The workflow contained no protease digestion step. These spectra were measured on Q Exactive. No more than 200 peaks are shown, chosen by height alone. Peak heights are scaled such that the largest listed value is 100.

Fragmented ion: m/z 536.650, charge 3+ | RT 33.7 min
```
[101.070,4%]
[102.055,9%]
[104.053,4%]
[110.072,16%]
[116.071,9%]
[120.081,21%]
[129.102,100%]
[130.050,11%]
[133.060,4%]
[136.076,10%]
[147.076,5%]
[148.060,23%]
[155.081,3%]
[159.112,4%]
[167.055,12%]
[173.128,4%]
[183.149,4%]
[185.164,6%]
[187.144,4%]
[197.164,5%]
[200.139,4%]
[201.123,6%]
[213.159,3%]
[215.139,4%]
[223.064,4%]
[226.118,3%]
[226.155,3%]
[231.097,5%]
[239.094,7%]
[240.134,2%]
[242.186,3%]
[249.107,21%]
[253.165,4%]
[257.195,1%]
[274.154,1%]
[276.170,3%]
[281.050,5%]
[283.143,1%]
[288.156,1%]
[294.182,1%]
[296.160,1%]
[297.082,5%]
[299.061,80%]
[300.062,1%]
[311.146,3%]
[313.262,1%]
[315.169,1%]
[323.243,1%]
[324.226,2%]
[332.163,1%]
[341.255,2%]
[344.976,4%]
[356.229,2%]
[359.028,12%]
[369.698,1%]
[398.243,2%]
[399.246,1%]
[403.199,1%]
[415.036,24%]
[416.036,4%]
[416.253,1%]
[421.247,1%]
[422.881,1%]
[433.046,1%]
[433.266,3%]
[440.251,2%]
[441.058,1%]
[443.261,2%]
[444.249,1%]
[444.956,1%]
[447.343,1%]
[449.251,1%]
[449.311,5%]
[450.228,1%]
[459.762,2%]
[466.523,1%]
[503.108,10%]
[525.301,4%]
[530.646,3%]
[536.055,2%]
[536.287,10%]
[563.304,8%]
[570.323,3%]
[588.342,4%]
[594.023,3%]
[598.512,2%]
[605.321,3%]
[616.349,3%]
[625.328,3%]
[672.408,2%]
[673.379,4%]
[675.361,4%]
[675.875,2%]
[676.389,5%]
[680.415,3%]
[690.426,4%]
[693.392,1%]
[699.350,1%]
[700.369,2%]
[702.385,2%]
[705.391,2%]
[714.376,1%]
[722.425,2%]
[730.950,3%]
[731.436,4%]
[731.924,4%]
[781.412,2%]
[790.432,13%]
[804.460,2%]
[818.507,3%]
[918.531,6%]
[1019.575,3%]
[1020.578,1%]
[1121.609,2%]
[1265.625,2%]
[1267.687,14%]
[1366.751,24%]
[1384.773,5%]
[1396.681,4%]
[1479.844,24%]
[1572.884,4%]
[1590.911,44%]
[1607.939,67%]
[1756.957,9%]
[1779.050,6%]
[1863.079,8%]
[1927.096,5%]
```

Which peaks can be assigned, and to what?
y1+ at 148.060, y2+ at 249.107, y5+ at 563.304, y6+ at 676.389, y7+ at 790.432, y8+ at 918.531, y8++ at 459.762, y11+ at 1267.687, y12+ at 1366.751, y13+ at 1479.844, b2+ at 242.186, b3+ at 341.255, b6+ at 690.426, b7+ at 818.507, b12++ at 680.415, b13++ at 730.950, y1-H2O+ at 130.050, y2-H2O+ at 231.097, y12-NH3++ at 675.361, y13-NH3++ at 731.924, b3-H2O+ at 323.243, b3-NH3+ at 324.226, b6-H2O+ at 672.408, b6-NH3+ at 673.379, b13-NH3++ at 722.425, a3+ at 313.262, precursor-H2O+++ at 530.646, precursor+ at 1607.939, internal SVT at 288.156, internal KNI at 356.229, internal KSVT at 416.253, internal NIKS at 443.261, immonium E at 102.055, immonium F at 120.081

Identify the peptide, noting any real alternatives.
1. KLVTTFKNIKSVTE | 99%

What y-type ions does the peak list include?
y1, y2, y5, y6, y7, y8, y11, y12 and y13.